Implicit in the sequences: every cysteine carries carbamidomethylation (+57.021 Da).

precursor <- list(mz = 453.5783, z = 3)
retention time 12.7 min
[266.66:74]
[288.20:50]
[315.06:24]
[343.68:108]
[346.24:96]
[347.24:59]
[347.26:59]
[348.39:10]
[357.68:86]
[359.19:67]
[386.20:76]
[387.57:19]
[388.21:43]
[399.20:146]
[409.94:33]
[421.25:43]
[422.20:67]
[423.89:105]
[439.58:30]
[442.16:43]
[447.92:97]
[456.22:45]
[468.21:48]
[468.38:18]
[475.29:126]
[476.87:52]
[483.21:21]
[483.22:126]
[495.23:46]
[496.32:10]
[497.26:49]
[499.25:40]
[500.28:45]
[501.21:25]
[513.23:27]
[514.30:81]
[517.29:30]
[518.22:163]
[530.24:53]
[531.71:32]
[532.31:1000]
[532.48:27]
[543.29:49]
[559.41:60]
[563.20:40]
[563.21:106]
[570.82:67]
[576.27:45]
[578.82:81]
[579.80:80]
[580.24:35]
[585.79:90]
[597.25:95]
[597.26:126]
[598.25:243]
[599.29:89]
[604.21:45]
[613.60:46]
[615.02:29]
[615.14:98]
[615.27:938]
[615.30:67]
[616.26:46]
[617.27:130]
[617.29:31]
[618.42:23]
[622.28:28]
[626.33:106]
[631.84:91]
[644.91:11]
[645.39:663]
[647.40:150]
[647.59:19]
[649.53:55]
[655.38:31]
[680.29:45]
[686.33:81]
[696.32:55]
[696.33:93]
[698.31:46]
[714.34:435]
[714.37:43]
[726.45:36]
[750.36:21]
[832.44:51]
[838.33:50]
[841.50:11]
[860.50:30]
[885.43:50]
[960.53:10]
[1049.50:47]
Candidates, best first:
- PSQSTNVLGEAKK (prob. 0.85)
Modifications: none; Mass error: -5.2 ppm; Share of listed intensity explained: 50%; Bond coverage: 5 of 12; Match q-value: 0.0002; From protein: Immunoglobulin G-binding protein A (spa, P38507); Species: Staphylococcus aureus; Cleavage: one end was not made by the enzyme; Stretches of unproven order: P1-N6, A11-K13
Peak assignments: [(266.66, "y5++"), (346.24, "y3"), (386.20, "int GEAK"), (475.29, "y4"), (483.22, "b5-H2O"), (514.30, "y5-H2O"), (532.31, "y5"), (578.82, "y11-H2O++"), (597.26, "b6-H2O"), (598.25, "b6-NH3"), (615.27, "b6"), (645.39, "y6"), (696.33, "b7-H2O"), (714.34, "b7"), (726.45, "y7-H2O")]

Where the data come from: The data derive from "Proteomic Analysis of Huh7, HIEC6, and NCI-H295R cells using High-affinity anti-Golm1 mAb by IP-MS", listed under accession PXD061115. Source organism: Homo sapiens. The proteins had been digested by trypsin. Measurements were performed with Bruker Daltonics timsTOF series as the instrument.